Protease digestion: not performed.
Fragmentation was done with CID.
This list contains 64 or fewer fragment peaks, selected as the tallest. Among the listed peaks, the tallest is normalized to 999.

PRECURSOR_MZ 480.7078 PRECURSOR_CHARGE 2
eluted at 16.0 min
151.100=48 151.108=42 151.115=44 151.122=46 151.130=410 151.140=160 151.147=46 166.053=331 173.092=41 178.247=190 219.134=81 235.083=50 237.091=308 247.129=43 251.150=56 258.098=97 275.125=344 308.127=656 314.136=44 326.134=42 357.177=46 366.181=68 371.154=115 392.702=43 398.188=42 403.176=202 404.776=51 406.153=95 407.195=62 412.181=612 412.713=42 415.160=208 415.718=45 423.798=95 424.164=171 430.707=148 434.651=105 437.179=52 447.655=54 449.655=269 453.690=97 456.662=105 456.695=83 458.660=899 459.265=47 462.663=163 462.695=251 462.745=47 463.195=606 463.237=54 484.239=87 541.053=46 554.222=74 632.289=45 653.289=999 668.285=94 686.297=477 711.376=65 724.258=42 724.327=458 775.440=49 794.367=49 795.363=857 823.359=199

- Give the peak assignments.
  166.05 = y_1 +M(+15.99) | 237.09 = y_2 +A | 308.13 = y_3 +A | 407.20 = y_4 +V | 554.22 = b_5 | 653.29 = b_6 +V | 724.33 = b_7 +A | 795.36 = b_8 +A | 398.19 = b_8++ | 173.09 = y_2-CH4SO | 357.18 = internal-DAVA

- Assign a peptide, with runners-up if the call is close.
  THEDAVAAM(+15.99) (prob. 0.99)

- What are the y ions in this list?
  y1, y2, y3 and y4.

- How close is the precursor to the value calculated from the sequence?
  The calculated m/z equals 480.7082; accordingly, the error equals -0.8 ppm.

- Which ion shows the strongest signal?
  m/z 653.289 is b_6: the first 6 residues (THEDAV), charge 1+.